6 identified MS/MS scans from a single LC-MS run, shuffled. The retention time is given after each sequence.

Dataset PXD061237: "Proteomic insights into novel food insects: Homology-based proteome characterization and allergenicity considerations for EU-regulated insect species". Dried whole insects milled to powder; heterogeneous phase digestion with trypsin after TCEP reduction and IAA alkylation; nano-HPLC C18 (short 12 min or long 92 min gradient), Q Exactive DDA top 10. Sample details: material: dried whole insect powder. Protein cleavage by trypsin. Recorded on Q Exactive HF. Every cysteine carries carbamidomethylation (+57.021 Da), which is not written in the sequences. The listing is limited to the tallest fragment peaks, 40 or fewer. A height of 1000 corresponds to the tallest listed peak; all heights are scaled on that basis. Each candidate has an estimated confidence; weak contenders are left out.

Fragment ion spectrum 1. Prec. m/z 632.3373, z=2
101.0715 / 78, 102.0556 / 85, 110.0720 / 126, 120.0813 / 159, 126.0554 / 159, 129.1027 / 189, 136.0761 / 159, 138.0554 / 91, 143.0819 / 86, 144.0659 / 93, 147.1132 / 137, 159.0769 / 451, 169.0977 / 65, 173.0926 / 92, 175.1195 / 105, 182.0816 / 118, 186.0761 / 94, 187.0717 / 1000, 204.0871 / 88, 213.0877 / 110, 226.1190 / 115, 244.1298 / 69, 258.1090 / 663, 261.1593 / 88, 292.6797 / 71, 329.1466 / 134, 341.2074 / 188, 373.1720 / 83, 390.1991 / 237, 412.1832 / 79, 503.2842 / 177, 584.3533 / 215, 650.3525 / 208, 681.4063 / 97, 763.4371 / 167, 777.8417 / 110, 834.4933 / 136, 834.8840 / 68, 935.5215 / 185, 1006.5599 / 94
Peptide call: DAAATALFLNEK
Est. probability: 98%
What each peak is: 147.11 [y1]; 390.20 [y3]; 503.28 [y4]; 650.35 [y5]; 763.44 [y6]; 935.52 [y8]; 1006.56 [y9]; 187.07 [b2]; 258.11 [b3]; 329.15 [b4]; 129.10 [y1-H2O]; 373.17 [y3-NH3]; 412.18 [b5-H2O]; 159.08 [a2]; 143.08 [internal-AA]; 173.09 [internal-AT]; 226.12 [internal-AAT-H2O]; 244.13 [internal-AAT]; 261.16 [internal-LF]; 102.06 [immonium E]; 120.08 [immonium F]
RT: 36.9 min

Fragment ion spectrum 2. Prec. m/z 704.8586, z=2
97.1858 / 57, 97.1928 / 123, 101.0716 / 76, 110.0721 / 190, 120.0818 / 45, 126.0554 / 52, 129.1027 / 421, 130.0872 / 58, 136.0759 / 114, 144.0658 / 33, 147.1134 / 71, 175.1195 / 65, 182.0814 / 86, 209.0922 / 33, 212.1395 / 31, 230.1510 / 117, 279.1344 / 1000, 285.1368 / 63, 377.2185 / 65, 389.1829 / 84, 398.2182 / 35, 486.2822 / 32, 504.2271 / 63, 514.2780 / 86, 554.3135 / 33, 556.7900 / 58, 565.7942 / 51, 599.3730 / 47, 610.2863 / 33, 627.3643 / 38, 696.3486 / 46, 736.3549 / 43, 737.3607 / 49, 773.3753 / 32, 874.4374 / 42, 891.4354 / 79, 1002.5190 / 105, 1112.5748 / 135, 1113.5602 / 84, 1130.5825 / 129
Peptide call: TKFHLSCKQPY
Est. probability: 99%
What each peak is: 182.08 [y1]; 279.13 [y2]; 230.15 [b2]; 377.22 [b3]; 514.28 [b4]; 627.36 [b5]; 874.44 [b7]; 1002.52 [b8]; 1130.58 [b9]; 565.79 [b9++]; 389.18 [y3-H2O]; 212.14 [b2-H2O]; 1112.57 [b9-H2O]; 1113.56 [b9-NH3]; 556.79 [b9-H2O++]; 486.28 [a4]; 696.35 [precursor-NH3++]; 285.14 [internal-FH]; 398.22 [internal-FHL]; 504.23 [internal-SCKQ]; 101.07 [immonium Q]; 110.07 [immonium H]; 120.08 [immonium F]; 136.08 [immonium Y]
RT: 18.3 min

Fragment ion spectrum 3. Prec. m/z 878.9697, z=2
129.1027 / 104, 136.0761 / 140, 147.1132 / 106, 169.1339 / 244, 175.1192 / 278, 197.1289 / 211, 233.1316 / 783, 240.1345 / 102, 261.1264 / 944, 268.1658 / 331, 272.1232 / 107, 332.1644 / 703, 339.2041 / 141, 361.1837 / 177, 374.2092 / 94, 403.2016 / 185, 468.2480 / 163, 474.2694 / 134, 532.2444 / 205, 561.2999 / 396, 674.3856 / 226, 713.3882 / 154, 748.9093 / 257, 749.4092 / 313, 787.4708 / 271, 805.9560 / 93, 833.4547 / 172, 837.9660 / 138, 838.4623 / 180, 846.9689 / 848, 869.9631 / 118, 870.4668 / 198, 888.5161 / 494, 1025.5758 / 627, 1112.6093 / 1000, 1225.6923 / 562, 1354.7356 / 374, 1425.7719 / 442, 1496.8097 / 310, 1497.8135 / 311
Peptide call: M(+15.99)LAAELSHTLLSLGER
Est. probability: 99%
What each peak is: 175.12 [y1]; 361.18 [y3]; 474.27 [y4]; 561.30 [y5]; 674.39 [y6]; 787.47 [y7]; 888.52 [y8]; 1025.58 [y9]; 1112.61 [y10]; 1225.69 [y11]; 1354.74 [y12]; 1425.77 [y13]; 713.39 [y13++]; 1496.81 [y14]; 748.91 [y14++]; 261.13 [b2]; 332.16 [b3]; 403.20 [b4]; 532.24 [b5]; 197.13 [b2-CH4SO]; 268.17 [b3-CH4SO]; 339.20 [b4-CH4SO]; 468.25 [b5-CH4SO]; 233.13 [a2]; 846.97 [precursor-CH4SO++]; 869.96 [precursor-H2O++]; 272.12 [internal-AAE]; 749.41 [y14++ 13C]; 870.47 [precursor-H2O++ 13C]; 1497.81 [y14 13C]
RT: 44.0 min

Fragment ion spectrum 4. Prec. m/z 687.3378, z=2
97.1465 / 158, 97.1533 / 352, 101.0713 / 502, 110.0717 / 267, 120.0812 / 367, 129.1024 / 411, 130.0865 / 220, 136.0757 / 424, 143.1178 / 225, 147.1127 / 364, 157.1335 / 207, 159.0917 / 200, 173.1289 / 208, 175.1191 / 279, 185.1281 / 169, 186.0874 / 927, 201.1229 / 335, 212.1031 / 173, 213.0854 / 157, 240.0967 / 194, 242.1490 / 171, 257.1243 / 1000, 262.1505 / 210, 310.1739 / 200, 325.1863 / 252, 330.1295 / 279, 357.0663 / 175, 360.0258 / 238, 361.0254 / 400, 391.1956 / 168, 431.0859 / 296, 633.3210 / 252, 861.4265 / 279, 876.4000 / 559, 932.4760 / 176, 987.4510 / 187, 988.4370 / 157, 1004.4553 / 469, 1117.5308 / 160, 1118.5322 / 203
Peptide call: ANALQNELEESR
Est. probability: 99%
What each peak is: 175.12 [y1]; 262.15 [y2]; 391.20 [y3]; 633.32 [y5]; 876.40 [y7]; 1004.46 [y8]; 186.09 [b2]; 257.12 [b3]; 240.10 [b3-NH3]; 101.07 [immonium Q]
RT: 19.7 min

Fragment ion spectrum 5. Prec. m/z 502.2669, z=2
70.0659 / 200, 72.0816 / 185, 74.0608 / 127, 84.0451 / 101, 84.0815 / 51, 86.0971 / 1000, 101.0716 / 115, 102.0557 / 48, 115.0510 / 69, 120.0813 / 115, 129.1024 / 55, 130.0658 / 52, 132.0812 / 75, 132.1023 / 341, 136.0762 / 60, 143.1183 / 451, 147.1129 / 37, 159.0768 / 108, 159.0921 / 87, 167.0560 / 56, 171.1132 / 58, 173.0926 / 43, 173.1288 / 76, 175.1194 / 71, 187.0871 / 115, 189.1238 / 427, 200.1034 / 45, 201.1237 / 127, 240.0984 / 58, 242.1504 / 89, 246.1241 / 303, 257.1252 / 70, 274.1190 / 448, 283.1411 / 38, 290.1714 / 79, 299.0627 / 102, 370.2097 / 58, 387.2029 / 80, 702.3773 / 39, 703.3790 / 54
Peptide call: SWIQQATGI
Est. probability: 99%
What each peak is: 132.10 [y1]; 189.12 [y2]; 290.17 [y3]; 274.12 [b2]; 387.20 [b3]; 171.11 [y2-H2O]; 246.12 [a2]; 159.08 [internal-TG]; 173.09 [internal-AT]; 200.10 [internal-QA]; 242.15 [internal-IQ]; 257.13 [internal-QQ]; 370.21 [internal-IQQ]; 74.06 [immonium T]; 84.05 [immonium Q-NH3]; 86.10 [immonium L/I]; 101.07 [immonium Q]; 159.09 [immonium W]
RT: 42.3 min

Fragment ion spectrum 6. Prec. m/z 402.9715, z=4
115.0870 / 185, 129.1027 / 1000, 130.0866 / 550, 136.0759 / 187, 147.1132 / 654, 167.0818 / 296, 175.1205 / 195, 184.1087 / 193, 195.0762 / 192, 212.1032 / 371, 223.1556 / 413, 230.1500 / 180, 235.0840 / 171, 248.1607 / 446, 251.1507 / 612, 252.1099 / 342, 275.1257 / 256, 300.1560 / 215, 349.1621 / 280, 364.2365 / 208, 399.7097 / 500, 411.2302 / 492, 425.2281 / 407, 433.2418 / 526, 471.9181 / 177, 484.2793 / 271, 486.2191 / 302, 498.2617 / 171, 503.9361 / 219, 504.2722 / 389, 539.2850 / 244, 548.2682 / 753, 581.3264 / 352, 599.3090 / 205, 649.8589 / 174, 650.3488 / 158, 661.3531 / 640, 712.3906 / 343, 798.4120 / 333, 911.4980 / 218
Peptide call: VPNHHLLHIDANTK
Est. probability: 99%
What each peak is: 147.11 [y1]; 248.16 [y2]; 433.24 [y4]; 548.27 [y5]; 661.35 [y6]; 798.41 [y7]; 399.71 [y7++]; 911.50 [y8]; 581.33 [y10++]; 649.86 [y11++]; 503.94 [y13+++]; 129.10 [y1-H2O]; 130.09 [y1-NH3]; 230.15 [y2-H2O]; 184.11 [internal-PN-CO]; 212.10 [internal-PN]; 223.16 [internal-HL-CO]; 251.15 [internal-HL]; 252.11 [internal-NH]; 275.13 [internal-HH]; 300.16 [internal-IDA]; 349.16 [internal-PNH]; 364.24 [internal-HLL]; 486.22 [internal-PNHH]; 599.31 [internal-PNHHL]; 712.39 [internal-PNHHLL]; 504.27 [y13+++ 13C]
RT: 17.6 min